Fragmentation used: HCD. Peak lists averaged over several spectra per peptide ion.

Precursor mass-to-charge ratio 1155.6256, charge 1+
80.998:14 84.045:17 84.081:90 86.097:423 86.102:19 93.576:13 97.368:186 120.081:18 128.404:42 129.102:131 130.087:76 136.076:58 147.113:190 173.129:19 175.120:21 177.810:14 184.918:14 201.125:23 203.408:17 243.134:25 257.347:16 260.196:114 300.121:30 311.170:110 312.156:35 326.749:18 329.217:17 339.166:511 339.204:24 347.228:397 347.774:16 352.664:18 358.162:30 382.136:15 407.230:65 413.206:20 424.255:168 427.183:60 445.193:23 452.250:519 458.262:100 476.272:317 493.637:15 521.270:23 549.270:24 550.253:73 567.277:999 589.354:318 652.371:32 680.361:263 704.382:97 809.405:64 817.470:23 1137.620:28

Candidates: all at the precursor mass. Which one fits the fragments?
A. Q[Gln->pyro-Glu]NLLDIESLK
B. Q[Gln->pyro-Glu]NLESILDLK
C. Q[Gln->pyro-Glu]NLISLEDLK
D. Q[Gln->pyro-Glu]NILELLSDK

Q[Gln->pyro-Glu]NLLDIESLK, candidate A.

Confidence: 99%
Fragment annotation: [(147.11, "y1"), (260.20, "y2"), (347.23, "y3"), (476.27, "y4"), (589.35, "y5"), (704.38, "y6"), (817.47, "y7"), (339.17, "b3"), (452.25, "b4"), (567.28, "b5"), (680.36, "b6"), (809.41, "b7"), (129.10, "y1-H2O"), (329.22, "y3-H2O"), (458.26, "y4-H2O"), (549.27, "b5-H2O"), (550.25, "b5-NH3"), (84.05, "a1"), (311.17, "a3"), (424.26, "a4"), (652.37, "a6"), (1137.62, "parent-H2O"), (173.13, "internal SL-CO"), (201.13, "internal SL"), (243.13, "internal IE"), (358.16, "internal DIE"), (445.19, "internal DIES"), (84.08, "imm. K-NH3"), (86.10, "imm. L/I")]